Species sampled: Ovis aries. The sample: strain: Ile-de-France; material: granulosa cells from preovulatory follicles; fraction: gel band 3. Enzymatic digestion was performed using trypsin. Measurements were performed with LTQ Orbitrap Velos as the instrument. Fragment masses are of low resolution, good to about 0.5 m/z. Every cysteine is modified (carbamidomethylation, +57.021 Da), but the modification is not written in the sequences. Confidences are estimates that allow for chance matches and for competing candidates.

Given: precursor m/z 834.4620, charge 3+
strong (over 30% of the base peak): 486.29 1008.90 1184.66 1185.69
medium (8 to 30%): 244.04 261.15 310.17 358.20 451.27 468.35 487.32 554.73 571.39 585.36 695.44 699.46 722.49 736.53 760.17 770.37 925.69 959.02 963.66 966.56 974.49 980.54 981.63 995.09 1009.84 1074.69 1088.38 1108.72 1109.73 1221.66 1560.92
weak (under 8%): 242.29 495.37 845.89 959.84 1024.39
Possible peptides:
* [Acetyl]-ATLKDQLIQNLLKEEHVPQNK - 99%
Theoretical neutral mass: 2500.3649 Da
Error: -0.3 ppm
What each peak is: y2 at 261.15, y4 at 486.29, y5 at 585.36, y6 at 722.49, y8 at 980.54, y9 at 1108.72, y10 at 1221.66, y14^2 at 845.89, b5 at 571.39, b6 at 699.46, b8 at 925.69, b16^2 at 959.02, b17^2 at 1008.90, y4-H2O at 468.35, b3-H2O at 310.17, y4+i at 487.32, y8+i at 981.63, y9+i at 1109.73